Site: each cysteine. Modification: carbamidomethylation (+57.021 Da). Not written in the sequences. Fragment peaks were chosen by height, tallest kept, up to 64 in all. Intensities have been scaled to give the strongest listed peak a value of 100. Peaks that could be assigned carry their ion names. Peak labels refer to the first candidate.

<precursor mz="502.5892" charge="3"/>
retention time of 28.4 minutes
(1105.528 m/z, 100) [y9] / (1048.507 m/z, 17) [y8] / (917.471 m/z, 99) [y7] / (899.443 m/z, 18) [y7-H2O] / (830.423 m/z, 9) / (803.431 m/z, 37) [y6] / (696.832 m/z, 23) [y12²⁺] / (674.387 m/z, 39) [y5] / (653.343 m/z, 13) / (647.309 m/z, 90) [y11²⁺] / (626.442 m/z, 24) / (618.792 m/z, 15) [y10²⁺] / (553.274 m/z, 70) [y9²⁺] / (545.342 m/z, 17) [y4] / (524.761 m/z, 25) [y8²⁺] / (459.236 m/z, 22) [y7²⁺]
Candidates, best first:
1. IVGMGMNEEELKR (0.99)
Modifications: none | Formula: C62H108N18O21S2 | Calculated monoisotopic mass: 1504.7378 Da | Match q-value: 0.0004 | Residues whose order the peaks leave open: E10-R13

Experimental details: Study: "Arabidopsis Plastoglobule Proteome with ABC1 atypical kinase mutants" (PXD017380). The sample derives from Arabidopsis thaliana. Experimental condition: strain: Col-0; time: 2.5 weeks growth; medium: soil, 16 hour photoperiod. Proteolysis: trypsin. Mass spectrometer used: Q Exactive.